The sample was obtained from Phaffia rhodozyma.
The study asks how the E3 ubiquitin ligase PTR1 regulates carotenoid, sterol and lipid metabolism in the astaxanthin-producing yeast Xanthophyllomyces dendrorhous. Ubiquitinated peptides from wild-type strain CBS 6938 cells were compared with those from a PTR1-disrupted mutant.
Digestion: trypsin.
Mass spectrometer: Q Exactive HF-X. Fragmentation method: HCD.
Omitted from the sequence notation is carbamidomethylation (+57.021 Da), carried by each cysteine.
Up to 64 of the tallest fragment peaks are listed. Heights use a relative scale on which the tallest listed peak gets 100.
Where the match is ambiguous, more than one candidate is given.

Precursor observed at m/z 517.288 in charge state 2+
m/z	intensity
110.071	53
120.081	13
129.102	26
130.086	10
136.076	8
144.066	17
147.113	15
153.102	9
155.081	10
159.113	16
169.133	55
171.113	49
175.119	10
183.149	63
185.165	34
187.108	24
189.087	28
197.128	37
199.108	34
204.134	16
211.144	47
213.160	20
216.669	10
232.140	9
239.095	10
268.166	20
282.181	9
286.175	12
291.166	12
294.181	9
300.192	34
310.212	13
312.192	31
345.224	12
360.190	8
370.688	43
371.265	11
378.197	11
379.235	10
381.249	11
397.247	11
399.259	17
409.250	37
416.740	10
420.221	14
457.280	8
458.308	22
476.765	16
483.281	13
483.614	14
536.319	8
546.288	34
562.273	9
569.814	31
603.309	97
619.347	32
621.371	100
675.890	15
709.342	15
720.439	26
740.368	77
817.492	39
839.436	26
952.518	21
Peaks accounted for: 175.119 -> y1 | 232.140 -> y2 | 345.224 -> y3 | 458.308 -> y4 | 621.371 -> y5 | 720.439 -> y6 | 817.492 -> y7 | 409.250 -> y7(2+) | 189.087 -> a2 | 136.076 -> Y immonium
Best candidate: DTPVYLLGR, probability 99%
Molecular formula: C47H76N12O14; Intensity explained: 19%; Backbone bonds with an ion: 7 of 8; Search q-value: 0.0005; Protein's organism: Phaffia rhodozyma; Observed mass: 1032.561 Da; Order not fixed by the main ion series: D1-T2